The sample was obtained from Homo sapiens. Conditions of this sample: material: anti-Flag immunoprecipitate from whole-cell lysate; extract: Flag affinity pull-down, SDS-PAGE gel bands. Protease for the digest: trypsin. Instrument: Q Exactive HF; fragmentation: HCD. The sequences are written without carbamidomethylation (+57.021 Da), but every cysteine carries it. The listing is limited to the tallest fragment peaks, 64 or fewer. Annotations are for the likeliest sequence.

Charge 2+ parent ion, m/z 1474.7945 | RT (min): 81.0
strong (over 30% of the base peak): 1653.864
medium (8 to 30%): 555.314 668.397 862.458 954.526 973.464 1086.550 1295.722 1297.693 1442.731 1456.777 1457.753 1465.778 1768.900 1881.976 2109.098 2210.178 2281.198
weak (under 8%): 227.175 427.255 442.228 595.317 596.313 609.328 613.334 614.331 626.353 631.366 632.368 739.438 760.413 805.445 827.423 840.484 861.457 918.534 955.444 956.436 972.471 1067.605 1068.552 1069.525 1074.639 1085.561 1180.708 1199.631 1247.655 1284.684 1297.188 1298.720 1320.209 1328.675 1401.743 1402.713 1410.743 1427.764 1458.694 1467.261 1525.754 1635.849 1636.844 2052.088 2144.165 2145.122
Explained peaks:
609.328  y5+
805.445  y7+ +PV
918.534  y8+ +L
1074.639  y9+ +R
1298.720  y11+ +SH
1427.764  y12+ +E
1653.864  y14+ +PE
827.423  y14++
1768.900  y15+ +D
1881.976  y16+ +I
2052.088  y18+ +GI
2109.098  y19+ +G
2210.178  y20+ +T
2281.198  y21+ +A
1297.188  y24++ +AQI
227.175  b2+ +LL
427.255  b4+ +EA
555.314  b5+ +Q
668.397  b6+ +I
739.438  b7+ +A
840.484  b8+ +T
954.526  b10+ +GG
1067.605  b11+ +I
1180.708  b12+ +I
1295.722  b13+ +D
2144.165  b20+
1284.684  b24++
1320.209  b25++ +A
1401.743  b26++ +Y
1410.743  y12-NH3+
1635.849  y14-H2O+
1636.844  y14-NH3+
1465.778  precursor-H2O++
442.228  internal LEAQ
1297.693  y24++ 13C
Plausible peptides:
#1 LLEAQIATGGIIDPEESHRLPVEVAYK | almost certain
PTMs: none
Calculated mass: 2947.5655 Da
Precursor error: +3.0 ppm
Intensity explained: 65%
Bonds covered: 21 of 26
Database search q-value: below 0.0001
Organism: Homo sapiens
Observed mass: 2947.574 Da
Order not shown by the fragments: P14-E15, S17-H18, P21-V22, E23-V24